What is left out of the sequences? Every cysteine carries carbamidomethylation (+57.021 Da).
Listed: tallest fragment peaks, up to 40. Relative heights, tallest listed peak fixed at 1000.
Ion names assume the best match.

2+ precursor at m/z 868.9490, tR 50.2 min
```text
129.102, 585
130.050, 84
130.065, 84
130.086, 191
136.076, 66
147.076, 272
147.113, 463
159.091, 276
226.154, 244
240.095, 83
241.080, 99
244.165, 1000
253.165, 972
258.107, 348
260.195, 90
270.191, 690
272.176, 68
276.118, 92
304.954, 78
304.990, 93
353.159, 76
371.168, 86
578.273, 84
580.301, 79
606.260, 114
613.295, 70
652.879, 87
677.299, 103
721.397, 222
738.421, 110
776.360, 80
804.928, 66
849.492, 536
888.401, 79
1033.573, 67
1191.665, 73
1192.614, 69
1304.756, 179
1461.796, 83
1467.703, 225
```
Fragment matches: 147.076 (y1 +Q); 276.118 (y2 +E); 888.401 (y7); 1467.703 (y13); 270.191 (b2 +LR); 721.397 (b7); 849.492 (b8 +K); 1033.573 (b10 +PS); 1461.796 (b13 +WLE); 130.050 (y1-NH3); 258.107 (y2-H2O); 253.165 (b2-NH3); 226.154 (KP internal); 353.159 (PSW-H2O internal); 371.168 (PSW internal); 613.295 (PSWLE internal); 159.091 (imm W)
Peptide candidates: {"LRPPGAEKPSWLEEQ": "90%"}
Formula: C78H121N21O24 | Calculated mass: 1735.8893 Da | Error: -3.4 ppm | Explained intensity: 53% | Bond coverage: 6 of 14 | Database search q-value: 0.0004 | Protein: Arfaptin-2 (Arfip2, Q8K221) | Position in protein: 327-341 | Taxon: Mus musculus

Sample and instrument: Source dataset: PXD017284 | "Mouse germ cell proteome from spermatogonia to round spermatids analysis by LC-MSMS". The sample comes from Mus musculus. The sample: material: male germ cells; fraction: fraction 2. Enzyme: trypsin. The mass spectrometer used was Q Exactive HF, with HCD as the fragmentation method.